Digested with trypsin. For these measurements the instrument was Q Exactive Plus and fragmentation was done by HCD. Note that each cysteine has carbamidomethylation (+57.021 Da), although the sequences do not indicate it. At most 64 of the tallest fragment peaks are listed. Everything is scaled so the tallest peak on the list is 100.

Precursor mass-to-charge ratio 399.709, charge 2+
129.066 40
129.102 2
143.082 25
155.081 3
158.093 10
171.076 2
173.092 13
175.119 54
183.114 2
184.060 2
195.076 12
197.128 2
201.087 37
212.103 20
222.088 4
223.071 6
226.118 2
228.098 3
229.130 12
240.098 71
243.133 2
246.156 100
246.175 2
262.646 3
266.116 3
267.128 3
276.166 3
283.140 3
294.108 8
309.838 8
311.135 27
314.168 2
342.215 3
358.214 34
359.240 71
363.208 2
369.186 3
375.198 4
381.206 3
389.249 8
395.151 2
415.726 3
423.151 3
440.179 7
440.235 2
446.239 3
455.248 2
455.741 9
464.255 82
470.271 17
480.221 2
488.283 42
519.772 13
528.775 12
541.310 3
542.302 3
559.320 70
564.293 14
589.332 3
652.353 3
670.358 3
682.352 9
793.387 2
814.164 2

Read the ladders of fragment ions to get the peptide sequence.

Precursor m/z 399.709, charge 2+, neutral mass 797.403 Da.

Beginning at water plus a proton (19.018), read the y ions from the C-terminus:
y1 175.119: +156.101 = R
y2 246.156: +71.037 = A
y3 359.240: +113.084 = L/I
y4 488.283: +129.043 = E
y5 559.320: +71.037 = A
Delta (MH+ - last y): 239.09 = residues not identified by this step

Reading the b ions from the N-terminus, with a proton (1.007) as the start:
b(n) 240.098: +239.091 = residues not identified by this step
b(n) 311.135: +71.037 = A
b(n) 440.179: +129.044 = E
Spacing between the final b ion and MH+ minus water: 340.22 = residues not identified by this step

That gives {239.091}AELAR; these steps do not settle the rest. Mass does not tell L from I, so L stands for either.

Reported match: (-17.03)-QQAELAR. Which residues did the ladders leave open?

239.091 = (-17.03)-QQ (calculated 239.091)
Whole peptide: calculated 797.403 Da, measured 797.403.

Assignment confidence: 99%
Matched peaks:
175.119: y1 +R
246.156: y2 +A
359.240: y3 +L
488.283: y4 +E
559.320: y5 +A
240.098: b2 +(-17.03)-QQ
311.135: b3 +A
440.179: b4 +E
158.093: y1-NH3
229.130: y2-NH3
342.215: y3-NH3
470.271: y4-H2O
541.310: y5-H2O
670.358: y6-NH3
222.088: b2-H2O
223.071: b2-NH3
294.108: b3-NH3
423.151: b4-NH3
212.103: a2
283.140: a3
173.092: int AE-CO
201.087: int AE
243.133: int EL